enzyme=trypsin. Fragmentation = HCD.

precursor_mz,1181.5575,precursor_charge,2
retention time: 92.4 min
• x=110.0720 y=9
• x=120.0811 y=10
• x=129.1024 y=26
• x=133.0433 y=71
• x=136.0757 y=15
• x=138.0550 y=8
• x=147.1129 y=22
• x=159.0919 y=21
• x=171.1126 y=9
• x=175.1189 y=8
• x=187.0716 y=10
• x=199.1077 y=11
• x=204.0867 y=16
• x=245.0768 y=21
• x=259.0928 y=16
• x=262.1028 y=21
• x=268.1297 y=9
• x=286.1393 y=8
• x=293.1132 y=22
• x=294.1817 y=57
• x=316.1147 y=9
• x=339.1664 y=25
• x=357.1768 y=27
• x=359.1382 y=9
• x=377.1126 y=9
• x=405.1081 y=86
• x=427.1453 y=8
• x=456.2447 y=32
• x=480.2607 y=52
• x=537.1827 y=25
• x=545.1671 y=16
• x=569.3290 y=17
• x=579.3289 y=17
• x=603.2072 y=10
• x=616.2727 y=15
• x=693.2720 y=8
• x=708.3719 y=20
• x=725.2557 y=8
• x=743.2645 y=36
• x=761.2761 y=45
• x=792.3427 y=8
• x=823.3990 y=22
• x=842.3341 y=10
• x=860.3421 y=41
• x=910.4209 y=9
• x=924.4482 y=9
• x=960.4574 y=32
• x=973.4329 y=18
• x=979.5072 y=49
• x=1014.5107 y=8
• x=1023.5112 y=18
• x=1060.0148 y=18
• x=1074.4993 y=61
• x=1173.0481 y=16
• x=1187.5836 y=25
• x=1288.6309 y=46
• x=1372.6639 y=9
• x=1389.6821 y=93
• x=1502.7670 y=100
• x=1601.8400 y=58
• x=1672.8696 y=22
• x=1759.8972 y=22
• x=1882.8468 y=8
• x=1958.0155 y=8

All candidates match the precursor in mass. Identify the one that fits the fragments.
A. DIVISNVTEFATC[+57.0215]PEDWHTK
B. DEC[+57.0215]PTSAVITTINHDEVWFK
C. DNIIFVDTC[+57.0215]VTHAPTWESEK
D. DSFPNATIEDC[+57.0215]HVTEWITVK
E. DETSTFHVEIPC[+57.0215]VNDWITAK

B, DEC[+57.0215]PTSAVITTINHDEVWFK. Count the b and y ions that match: 1 for A, 23 for B, 2 for C, 1 for D and 2 for E.

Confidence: very high
Matched peaks:
- y12, 1502.7670
- y11, 1389.6821
- b3, 405.1081
- C(cam) immonium, 133.0433
- y8, 1074.4993
- y13, 1601.8400
- y2, 294.1817
- y3, 480.2607
- y17++, 979.5072
- b7, 761.2761
- b8, 860.3421
- b7-H2O, 743.2645
- internal PTSAV, 456.2447
- y7, 960.4574
- internal PTSA, 357.1768
- y1-H2O, 129.1024
- y9, 1187.5836
- y1, 147.1129
- y14, 1672.8696
- y15, 1759.8972
- y6, 823.3990
- b2, 245.0768
- W immonium, 159.0919
- y5, 708.3719
- b9, 973.4329
- internal PTSAVI, 569.3290
- y4, 579.3289
- parent-NH3++, 1173.0481
- internal PT, 199.1077
- b8-H2O, 842.3341
- b5, 603.2072
- F immonium, 120.0811
- internal AV, 171.1126
- internal C[+57.0215]PT, 359.1382
- H immonium, 110.0720
- y11-NH3, 1372.6639
- internal PTS-H2O, 268.1297
- a3, 377.1126
- y17, 1958.0155
- internal PTS, 286.1393
- b17, 1882.8468